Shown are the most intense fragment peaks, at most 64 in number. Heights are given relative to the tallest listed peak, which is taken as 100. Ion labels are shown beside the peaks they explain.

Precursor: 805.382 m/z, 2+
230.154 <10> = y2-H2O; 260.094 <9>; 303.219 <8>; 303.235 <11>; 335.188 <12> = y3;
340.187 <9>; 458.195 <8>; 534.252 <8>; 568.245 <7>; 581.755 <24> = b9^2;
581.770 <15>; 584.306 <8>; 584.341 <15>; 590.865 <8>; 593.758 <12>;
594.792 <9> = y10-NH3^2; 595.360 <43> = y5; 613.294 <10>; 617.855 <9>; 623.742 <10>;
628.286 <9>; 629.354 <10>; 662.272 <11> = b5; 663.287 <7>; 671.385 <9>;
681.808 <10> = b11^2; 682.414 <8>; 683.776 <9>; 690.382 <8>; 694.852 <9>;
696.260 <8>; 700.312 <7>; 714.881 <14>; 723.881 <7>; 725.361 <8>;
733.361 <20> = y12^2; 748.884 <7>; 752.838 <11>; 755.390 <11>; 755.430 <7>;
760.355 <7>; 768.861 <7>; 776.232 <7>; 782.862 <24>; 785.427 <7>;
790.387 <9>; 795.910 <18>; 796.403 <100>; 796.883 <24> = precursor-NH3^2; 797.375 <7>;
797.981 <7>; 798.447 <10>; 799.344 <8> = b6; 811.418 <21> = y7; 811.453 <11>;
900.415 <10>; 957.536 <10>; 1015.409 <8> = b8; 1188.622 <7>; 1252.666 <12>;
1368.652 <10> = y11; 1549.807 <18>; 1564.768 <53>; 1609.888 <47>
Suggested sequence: (+57.02)-SPYQEHTDFLSTK
Reliability: favoured
Observed mass: 1608.749 Da

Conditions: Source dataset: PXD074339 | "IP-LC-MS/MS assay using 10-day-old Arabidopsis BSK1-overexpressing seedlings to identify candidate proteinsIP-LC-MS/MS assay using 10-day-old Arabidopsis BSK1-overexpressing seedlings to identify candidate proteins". Derived from Arabidopsis thaliana. Sample conditions: material: seedlings; time: 10 days; extract: anti-GFP immunoprecipitation. Protein digestion was performed with trypsin. Mass spectrometer: timsTOF Pro. Fragmentation method: CID.